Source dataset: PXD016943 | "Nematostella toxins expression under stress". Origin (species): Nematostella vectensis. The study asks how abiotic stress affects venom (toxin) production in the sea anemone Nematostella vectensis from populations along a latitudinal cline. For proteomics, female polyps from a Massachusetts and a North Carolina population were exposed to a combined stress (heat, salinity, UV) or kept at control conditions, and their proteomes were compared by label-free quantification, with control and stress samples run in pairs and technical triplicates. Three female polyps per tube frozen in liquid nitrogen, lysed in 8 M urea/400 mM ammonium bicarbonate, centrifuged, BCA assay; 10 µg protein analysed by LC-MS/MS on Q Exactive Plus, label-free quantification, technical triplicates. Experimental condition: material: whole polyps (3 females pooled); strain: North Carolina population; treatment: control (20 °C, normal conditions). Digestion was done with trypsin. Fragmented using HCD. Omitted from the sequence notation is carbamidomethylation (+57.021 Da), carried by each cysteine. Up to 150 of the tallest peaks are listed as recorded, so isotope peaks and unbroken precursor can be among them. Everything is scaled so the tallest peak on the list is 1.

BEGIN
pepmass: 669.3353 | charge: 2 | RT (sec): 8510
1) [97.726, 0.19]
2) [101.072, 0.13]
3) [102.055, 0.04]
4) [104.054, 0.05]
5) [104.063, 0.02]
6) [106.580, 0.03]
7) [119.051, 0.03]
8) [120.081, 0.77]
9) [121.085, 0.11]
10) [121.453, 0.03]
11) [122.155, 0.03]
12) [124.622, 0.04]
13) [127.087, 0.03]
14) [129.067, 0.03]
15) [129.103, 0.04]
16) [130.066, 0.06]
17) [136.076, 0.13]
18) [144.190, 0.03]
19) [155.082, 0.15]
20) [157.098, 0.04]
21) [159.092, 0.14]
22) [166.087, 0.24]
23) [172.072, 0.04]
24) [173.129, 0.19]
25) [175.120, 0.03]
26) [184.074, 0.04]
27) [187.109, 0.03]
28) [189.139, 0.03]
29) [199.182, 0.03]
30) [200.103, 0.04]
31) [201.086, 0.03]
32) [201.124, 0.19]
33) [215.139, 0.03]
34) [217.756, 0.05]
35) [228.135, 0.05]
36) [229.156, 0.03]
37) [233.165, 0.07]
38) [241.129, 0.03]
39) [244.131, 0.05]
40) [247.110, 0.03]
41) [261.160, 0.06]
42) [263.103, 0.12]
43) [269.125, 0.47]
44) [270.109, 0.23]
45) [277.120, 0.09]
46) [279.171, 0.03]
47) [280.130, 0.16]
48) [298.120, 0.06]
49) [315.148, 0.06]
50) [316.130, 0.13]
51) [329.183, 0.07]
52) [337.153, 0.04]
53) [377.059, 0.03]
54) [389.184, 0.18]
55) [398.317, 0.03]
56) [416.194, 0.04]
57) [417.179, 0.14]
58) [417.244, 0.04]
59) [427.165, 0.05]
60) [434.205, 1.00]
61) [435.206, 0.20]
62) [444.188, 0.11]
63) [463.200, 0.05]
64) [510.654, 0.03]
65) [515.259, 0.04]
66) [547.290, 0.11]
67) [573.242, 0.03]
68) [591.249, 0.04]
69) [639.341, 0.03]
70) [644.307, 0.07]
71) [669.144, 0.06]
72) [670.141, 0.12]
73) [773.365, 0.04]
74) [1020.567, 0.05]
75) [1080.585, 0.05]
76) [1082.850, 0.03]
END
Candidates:
1) TVQWEFIPGNF [99%]
Modified residues: none | Calculated monoisotopic mass: 1336.6452 Da | Precursor mass error: +8.1 ppm | Share of listed intensity explained: 70% | Bonds covered: 9 of 10 | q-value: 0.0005 | Organism: Nematostella vectensis | Observed mass: 1336.656 Da | Residues the ladder does not order: T1-V2
Fragment ions: y1 = 166.087, y2 = 280.130, y3 = 337.153, y4 = 434.205, y5 = 547.290, b2 = 201.124, b3 = 329.183, b4 = 515.259, b5 = 644.307, y2-NH3 = 263.103, y4-H2O = 416.194, y4-NH3 = 417.179, b6-H2O = 773.365, a2 = 173.129, internal PG-CO = 127.087, internal PG = 155.082, internal GN = 172.072, internal VQ = 228.135, internal FI-CO = 233.165, internal FI = 261.160, internal PGN = 269.125, internal EF = 277.120, internal WE-H2O = 298.120, internal QW = 315.148, internal WE = 316.130, internal QWE = 444.188, internal WEF = 463.200, imm. Q = 101.072, imm. E = 102.055, imm. F = 120.081, imm. W = 159.092, imm. F iso1 = 121.085, y4 iso1 = 435.206